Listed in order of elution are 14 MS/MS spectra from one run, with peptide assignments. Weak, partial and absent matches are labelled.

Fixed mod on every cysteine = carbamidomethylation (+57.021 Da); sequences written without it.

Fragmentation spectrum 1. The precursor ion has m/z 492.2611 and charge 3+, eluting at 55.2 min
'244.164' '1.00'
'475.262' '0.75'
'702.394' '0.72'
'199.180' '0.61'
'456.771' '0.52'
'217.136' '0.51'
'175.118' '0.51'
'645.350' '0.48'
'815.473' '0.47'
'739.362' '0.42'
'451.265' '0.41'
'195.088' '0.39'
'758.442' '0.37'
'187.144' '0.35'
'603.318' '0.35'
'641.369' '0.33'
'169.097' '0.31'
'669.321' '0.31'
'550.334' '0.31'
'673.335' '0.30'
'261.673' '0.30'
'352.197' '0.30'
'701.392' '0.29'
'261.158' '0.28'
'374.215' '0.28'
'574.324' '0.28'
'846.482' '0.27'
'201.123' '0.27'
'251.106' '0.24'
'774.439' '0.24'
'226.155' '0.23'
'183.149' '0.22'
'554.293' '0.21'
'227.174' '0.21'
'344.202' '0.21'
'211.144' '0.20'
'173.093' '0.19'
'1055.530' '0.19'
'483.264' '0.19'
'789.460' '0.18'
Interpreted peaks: y2 +PK (244.164), y4 +YF (554.293), y5 +D (669.321), b3 +LTH (352.197), b4 +V (451.265), b5 +V (550.334), y2-H2O (226.155), a2 (187.144)
Best hit: LTHVVQQDYFPK (prob. 0.99)
Calculated monoisotopic mass: 1473.7616 Da | Intensity explained: 22% | Bond coverage: 6 of 11 | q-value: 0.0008 | Termini: one end was not made by the enzyme

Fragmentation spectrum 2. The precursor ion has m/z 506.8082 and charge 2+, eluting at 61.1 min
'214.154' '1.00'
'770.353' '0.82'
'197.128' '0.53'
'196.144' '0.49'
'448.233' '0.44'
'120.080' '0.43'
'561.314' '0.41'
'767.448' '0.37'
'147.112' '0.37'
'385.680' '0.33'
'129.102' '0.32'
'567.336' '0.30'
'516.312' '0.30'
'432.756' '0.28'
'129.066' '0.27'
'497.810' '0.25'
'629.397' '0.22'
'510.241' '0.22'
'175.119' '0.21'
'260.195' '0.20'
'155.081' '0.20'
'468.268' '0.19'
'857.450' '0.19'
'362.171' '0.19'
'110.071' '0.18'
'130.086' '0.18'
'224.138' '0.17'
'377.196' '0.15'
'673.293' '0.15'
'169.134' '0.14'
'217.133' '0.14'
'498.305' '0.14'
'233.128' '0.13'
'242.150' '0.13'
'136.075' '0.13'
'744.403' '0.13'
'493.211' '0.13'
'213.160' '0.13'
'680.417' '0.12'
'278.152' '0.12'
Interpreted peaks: y1 +K (147.112), y2 +L (260.195), y5 +GQA (516.312), y6 +L (629.397), y1-H2O (129.102), y1-NH3 (130.086), precursor-H2O++ (497.810), precursor-NH3++ (498.305)
Best hit: QAALLGQALK (prob. 0.75)

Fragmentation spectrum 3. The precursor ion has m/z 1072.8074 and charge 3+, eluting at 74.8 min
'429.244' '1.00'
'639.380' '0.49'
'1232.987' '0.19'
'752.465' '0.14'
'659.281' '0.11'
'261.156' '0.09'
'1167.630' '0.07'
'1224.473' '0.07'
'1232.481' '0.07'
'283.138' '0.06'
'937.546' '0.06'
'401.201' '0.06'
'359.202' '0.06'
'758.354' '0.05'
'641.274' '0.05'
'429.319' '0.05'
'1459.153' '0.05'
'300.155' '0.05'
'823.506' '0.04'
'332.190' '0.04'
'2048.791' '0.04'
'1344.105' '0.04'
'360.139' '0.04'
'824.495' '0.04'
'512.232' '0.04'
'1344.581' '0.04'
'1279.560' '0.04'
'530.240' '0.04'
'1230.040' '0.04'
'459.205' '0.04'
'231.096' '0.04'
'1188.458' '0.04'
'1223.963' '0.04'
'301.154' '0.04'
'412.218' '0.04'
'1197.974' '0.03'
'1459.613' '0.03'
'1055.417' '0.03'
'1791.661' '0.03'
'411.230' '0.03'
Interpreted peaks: no ion series assigned
Best hit: not identified

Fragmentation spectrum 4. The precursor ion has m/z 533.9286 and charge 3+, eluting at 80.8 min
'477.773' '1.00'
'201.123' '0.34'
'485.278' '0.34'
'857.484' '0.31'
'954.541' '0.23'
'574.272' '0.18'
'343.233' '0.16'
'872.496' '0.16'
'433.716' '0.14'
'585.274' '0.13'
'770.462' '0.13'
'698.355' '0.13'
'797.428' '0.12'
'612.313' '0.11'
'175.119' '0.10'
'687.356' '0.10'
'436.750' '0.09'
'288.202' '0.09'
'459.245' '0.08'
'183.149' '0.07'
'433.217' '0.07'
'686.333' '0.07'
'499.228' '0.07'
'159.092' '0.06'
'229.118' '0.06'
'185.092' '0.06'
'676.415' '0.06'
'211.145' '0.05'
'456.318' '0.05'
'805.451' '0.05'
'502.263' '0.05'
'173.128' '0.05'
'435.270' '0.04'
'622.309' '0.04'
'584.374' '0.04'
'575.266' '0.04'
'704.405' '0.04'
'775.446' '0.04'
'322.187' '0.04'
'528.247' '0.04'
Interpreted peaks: y1 +R (175.119), y4 +HSE (528.247), y5 +G (585.274), y6 +L (698.355), y7 +V (797.428), y10++ +EW[+31.9898]V (622.309), y12++ +GA (686.333), b2 +DL (229.118), a2 (201.123), immonium W (159.092)
Best hit: DLGAEW[+31.9898]VVLGHSER (prob. 0.85)
Calculated monoisotopic mass: 1598.7689 Da | Intensity explained: 22% | Bond coverage: 7 of 13 | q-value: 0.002

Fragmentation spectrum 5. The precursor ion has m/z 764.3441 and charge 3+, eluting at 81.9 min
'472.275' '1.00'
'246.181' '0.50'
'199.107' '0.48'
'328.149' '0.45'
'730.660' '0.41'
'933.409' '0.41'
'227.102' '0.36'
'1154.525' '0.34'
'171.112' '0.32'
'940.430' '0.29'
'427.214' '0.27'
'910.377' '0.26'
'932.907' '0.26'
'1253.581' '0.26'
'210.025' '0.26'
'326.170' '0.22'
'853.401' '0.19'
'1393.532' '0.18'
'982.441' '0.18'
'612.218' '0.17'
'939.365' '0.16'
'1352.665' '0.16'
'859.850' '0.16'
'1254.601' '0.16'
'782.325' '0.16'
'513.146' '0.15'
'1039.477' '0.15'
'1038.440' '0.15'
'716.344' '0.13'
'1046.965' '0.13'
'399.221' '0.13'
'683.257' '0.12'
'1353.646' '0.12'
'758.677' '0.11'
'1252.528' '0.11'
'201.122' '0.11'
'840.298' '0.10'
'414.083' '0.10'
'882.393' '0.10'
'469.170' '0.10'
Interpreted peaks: y8 (1039.477), b7 (840.298), b8 +V (939.365), b11 +ALE (1252.528)
Best hit: TQDHDENVALEACEFWLTL (prob. 0.60)

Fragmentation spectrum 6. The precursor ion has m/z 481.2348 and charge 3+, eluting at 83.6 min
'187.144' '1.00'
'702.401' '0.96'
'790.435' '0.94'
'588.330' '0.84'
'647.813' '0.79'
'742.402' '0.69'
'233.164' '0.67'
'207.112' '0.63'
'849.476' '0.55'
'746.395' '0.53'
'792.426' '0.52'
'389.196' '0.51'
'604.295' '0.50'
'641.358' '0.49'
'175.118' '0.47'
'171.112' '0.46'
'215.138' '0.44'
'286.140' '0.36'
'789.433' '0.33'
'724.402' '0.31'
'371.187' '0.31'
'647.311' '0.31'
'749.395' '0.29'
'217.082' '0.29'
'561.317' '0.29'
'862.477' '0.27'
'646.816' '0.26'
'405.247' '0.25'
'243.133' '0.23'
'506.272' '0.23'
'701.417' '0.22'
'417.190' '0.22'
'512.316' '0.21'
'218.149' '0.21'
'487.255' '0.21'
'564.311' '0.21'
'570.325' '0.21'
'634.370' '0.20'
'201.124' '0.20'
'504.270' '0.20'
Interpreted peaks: y1 +R (175.118), y3 +LW[+31.9898] (506.272), y4 +K (634.370), y5 +D (749.395), y6 +L (862.477), y9++ +SEE (604.295), y10++ +S (647.813), y7-H2O++ (487.255), a2 (207.112)
Best hit: FSSEELDKLW[+31.9898]R (prob. 0.85)
Calculated monoisotopic mass: 1440.6885 Da | Intensity explained: 21% | Bond coverage: 7 of 10 | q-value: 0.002

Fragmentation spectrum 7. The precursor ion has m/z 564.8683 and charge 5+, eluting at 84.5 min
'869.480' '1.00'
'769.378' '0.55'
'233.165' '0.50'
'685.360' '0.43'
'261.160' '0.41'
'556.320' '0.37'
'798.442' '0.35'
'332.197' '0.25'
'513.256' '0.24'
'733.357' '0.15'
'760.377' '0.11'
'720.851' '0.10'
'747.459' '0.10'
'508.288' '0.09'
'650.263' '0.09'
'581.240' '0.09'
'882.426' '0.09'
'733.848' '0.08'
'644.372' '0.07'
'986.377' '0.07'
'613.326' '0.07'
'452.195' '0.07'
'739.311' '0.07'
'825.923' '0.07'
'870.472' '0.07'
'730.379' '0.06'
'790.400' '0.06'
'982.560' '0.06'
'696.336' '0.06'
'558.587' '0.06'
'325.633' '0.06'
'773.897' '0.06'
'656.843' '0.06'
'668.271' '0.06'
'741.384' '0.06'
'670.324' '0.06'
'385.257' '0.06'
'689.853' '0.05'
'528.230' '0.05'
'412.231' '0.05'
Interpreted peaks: y3 +HQK (412.231), y6 +WFH (882.426), y10++ (670.324), y11++ +T (720.851), y12++ +P (769.378), y12+++ (513.256), y13++ +L (825.923), y12-H2O++ (760.377)
Best hit: ALPPPCESACSLPTDVDKWFHHQK (prob. 0.90)
Calculated monoisotopic mass: 2819.3160 Da | Intensity explained: 20% | Bond coverage: 6 of 23 | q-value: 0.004 | Source protein: inorganic diphosphatase (Ppa1, A0A9J7EWB5) | Termini: one end was not made by the enzyme

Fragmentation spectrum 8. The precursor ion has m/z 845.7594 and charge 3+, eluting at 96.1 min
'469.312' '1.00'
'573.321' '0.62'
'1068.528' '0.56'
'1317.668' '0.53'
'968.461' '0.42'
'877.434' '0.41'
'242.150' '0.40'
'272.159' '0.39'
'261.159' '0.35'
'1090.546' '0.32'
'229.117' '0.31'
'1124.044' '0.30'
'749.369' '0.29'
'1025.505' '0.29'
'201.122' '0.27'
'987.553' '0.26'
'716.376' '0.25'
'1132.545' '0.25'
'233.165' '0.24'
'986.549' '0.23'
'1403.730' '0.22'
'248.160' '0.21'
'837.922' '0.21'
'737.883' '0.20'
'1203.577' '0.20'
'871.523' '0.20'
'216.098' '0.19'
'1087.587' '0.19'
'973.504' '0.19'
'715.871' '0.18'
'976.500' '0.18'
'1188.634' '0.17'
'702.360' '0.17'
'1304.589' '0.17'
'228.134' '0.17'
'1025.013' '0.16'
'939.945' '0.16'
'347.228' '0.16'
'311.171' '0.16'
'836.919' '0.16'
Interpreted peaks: y2 +TK (248.160), y3 +V (347.228), y5 +PE (573.321), y8 +GKL (871.523), y9 +D (986.549), y10 +T (1087.587), y11 +T (1188.634), y13 +SQ (1403.730), y13++ (702.360), y14++ +A (737.883), y17++ +NEW[+31.9898] (968.461), y18++ +I (1025.013), y19++ +S (1068.528), b3 +SAL (272.159), b10 (1132.545), y15-H2O++ (837.922), y20-NH3++ (1124.044), internal SI (201.122), internal QS (216.098), internal IN (228.134), internal EV (229.117), internal LQ (242.150), y9 isotope (987.553), y18++ isotope (1025.505)
Best hit: SALQSINEW[+31.9898]ASQTTDGKLPEVTK (prob. 0.85)
Calculated monoisotopic mass: 2534.2500 Da | Intensity explained: 58% | Bond coverage: 13 of 22 | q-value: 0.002

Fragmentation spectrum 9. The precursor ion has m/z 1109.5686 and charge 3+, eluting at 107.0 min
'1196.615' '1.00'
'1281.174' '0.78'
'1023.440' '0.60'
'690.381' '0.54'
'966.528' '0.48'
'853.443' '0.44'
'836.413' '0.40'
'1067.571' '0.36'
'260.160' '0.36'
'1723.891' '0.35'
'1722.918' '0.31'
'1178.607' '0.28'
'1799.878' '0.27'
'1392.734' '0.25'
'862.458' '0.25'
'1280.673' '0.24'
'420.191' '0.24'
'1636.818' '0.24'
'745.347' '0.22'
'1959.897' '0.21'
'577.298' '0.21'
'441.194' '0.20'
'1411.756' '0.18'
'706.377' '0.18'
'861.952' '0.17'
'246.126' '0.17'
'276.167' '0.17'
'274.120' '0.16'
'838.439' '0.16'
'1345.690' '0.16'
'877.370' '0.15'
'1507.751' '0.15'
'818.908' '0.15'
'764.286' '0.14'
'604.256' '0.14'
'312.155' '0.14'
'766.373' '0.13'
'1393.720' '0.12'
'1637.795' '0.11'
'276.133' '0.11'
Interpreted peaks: y2 +TR (276.167), y6 (745.347), y12 (1411.756), y12++ (706.377), y15 +PDV (1722.918), y15++ (861.952), y23++ (1280.673), b6 (766.373), y15-NH3++ (853.443), y25-H2O++ (1392.734), internal PDV (312.155), y15++ isotope (862.458), y23++ isotope (1281.174)
Best hit: FTFQLEPQAQATQIPDVPVTLQKPEQDTR selected as M+1 (prob. 0.20); alternatively FTFQLEPQAQATQ[+0.9840]IPDVPVTLQKPEQDTR (prob. 0.10); alternatively FTFQLEPQAQ[+0.9840]ATQIPDVPVTLQKPEQDTR (prob. 0.10); alternatively FTFQLEPQ[+0.9840]AQATQIPDVPVTLQKPEQDTR (prob. 0.10)

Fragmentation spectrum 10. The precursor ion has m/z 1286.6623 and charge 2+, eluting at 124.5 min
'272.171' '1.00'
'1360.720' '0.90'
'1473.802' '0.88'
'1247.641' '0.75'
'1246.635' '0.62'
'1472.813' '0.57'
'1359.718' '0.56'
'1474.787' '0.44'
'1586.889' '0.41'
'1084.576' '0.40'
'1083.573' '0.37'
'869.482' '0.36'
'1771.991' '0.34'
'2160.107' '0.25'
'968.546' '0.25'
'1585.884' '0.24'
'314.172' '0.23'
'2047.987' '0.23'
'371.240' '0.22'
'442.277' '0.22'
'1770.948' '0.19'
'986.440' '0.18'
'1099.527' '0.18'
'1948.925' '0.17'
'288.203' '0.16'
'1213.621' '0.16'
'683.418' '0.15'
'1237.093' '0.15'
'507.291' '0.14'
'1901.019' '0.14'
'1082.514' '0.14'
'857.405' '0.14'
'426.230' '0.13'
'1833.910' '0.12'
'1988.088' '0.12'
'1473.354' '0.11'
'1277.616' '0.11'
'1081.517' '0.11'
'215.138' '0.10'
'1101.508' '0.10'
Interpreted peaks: y2 +PR (272.171), y3 +V (371.240), y4 +A (442.277), y6 +QI (683.418), y8 +GE (869.482), y9 +V (968.546), y10 +D (1083.573), y11 +Y (1246.635), y12 +I (1359.718), y13 +I (1472.813), y14 +I (1585.884), y16 +GQ (1770.948), b3 +EIA (314.172), b10 (986.440), b11 +I (1099.527), b11-H2O (1081.517), b11-NH3 (1082.514), a2 (215.138), y10 isotope (1084.576), y11 isotope (1247.641), y12 isotope (1360.720), y14 isotope (1586.889)
Best hit: EIAVGDSEGQIIIYDVGEQIAVPR selected as M+1 (prob. 0.90)
Calculated monoisotopic mass: 2570.3228 Da | Intensity explained: 68% | Bond coverage: 13 of 23 | Source protein: Cytoplasmic dynein 1 intermediate chain 2 (Dync1i2, A0A8C2LAW3)

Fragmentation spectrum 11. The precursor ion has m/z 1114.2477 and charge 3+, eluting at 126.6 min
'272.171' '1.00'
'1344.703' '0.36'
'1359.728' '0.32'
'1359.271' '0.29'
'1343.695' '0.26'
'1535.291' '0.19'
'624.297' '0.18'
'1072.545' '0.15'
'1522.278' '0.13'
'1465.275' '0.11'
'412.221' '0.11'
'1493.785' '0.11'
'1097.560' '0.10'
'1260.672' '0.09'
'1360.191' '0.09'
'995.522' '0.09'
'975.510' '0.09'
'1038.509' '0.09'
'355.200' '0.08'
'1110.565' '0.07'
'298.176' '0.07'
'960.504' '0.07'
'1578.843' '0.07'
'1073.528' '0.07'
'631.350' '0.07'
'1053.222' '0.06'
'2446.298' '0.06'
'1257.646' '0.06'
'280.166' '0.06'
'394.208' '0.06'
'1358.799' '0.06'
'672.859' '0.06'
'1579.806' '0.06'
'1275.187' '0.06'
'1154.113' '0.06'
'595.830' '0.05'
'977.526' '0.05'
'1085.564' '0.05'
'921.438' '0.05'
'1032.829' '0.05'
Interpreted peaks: y2 +PR (272.171), y13 (1344.703), y13++ (672.859), y19++ (975.510), y21++ +LM (1097.560), y22++ +L (1154.113), y24++ +EL (1275.187), y28++ (1465.275), y29++ +G (1493.785), y30++ +G (1522.278), y31++ +L (1578.843), b3 +SPL (298.176), b4 +G (355.200), b5 +G (412.221), b7 +PD (624.297), b10 +PAE (921.438), b13 +LLL (1260.672), b31++ (1535.291), b3-H2O (280.166), b5-H2O (394.208)
Best hit: SPLGGPDPAELLLMGSYLGKPGPPQPALAQ[+0.9840]DPR (prob. 0.35); alternatively SPLGGPDPAELLLMGSYLGKPGPPQ[+0.9840]PALAQDPR (prob. 0.30)
Same sequence; the site is what is uncertain.

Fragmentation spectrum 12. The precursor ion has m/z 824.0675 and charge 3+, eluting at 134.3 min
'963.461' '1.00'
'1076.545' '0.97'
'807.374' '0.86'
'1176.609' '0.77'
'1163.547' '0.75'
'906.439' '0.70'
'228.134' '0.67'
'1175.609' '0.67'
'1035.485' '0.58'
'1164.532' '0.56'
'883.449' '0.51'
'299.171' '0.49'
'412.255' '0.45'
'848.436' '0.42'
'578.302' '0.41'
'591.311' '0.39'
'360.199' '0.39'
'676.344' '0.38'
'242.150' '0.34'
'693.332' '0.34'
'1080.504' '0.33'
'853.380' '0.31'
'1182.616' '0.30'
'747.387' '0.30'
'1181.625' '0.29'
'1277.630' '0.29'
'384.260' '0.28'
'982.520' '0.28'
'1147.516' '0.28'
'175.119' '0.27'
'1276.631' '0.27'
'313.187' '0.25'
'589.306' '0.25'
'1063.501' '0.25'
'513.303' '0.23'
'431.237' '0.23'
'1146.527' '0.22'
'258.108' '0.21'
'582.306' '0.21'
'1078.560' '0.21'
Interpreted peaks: y1 +R (175.119), y3 +GQ (360.199), y4 +A (431.237), y5 +F (578.302), y6 +D (693.332), y7 +N (807.374), y8 +V (906.439), y9 +E (1035.485), y10 +Q (1163.547), y11 +L (1276.631), b7 (853.380), b9 +VQ (1080.504), y10-NH3 (1146.527), b9-NH3 (1063.501), y11 isotope (1277.630)
Best hit: FSQQQSFVQLLQEVNDFAGQR selected as M+1 (prob. 0.40); alternatively FSQQQSFVQ[+0.9840]LLQEVNDFAGQR (prob. 0.20); alternatively FSQQQSFVQLLQ[+0.9840]EVNDFAGQR (prob. 0.20)

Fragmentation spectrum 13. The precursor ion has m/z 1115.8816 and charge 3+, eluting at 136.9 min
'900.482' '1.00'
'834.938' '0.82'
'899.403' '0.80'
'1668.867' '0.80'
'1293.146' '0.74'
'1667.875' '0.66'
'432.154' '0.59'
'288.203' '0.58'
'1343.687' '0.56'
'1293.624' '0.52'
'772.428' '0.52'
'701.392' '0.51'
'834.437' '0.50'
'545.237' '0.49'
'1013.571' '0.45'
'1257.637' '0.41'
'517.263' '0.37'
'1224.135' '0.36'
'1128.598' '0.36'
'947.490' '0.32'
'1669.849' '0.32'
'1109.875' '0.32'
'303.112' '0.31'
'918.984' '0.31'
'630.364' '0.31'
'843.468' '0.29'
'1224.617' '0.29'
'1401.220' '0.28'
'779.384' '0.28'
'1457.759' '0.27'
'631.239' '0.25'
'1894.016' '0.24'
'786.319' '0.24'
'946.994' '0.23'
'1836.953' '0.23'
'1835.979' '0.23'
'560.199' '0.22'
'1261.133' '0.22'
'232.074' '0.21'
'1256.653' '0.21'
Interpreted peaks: y2 +LR (288.203), y4 +ND (517.263), y5 +L (630.364), y6 +A (701.392), y7 +A (772.428), y8 +A (843.468), y9 +G (900.482), y10 +L (1013.571), y11 +D (1128.598), y12 +Q (1256.653), y13 +S (1343.687), y16 +PN[+0.9840]L (1668.867), y16++ (834.938), y18 +PA (1836.953), y18++ (918.984), y19++ +G (947.490), y24++ (1224.135), y27++ +PWA (1401.220), y28++ +L (1457.759), b2 +CA (232.074), b3 +A (303.112), b4 +E (432.154), b5 +L (545.237), b8 +PWA (899.403), precursor-H2O+++ (1109.875)
Best hit: CAAELPWAPDLDLGPAPN[+0.9840]LSQDLGAAALNDLR (prob. 0.55)

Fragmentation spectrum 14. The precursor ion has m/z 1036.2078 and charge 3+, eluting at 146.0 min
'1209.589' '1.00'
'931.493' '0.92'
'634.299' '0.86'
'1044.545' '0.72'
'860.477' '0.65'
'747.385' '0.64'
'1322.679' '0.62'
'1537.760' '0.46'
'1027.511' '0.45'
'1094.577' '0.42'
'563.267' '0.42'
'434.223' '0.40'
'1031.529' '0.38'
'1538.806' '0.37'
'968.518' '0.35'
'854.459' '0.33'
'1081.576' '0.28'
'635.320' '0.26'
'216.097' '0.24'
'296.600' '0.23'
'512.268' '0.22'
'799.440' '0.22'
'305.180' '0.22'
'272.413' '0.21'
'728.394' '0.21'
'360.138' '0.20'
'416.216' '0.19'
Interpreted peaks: y3 +TGK (305.180), y4 +E (434.223), y5 +E (563.267), y6 +A (634.299), y7 +I (747.385), y8 +L (860.477), y9 +A (931.493), y10 +Y (1094.577), y11 +D (1209.589), y12 +L (1322.679), y14 +SQ (1537.760), y16++ +GL (854.459), y20++ (1031.529), b9 (1044.545), y4-H2O (416.216), b9-NH3 (1027.511), internal SQ (216.097), internal EET (360.138)
Best hit: AEGLWNLFLPAVSGLSQLDYALIAEETGK selected as M+1 (prob. 0.90)
Calculated monoisotopic mass: 3104.6070 Da | Intensity explained: 79% | Bond coverage: 13 of 28 | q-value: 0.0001 | Source protein: Acyl-CoA dehydrogenase family member 11 (Acad11, G3GZH2)

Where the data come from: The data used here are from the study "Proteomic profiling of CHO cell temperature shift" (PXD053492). Sample species: Cricetulus griseus. Proteolysis: trypsin. Spectra were acquired by HCD fragmentation; the instrument was Orbitrap Eclipse.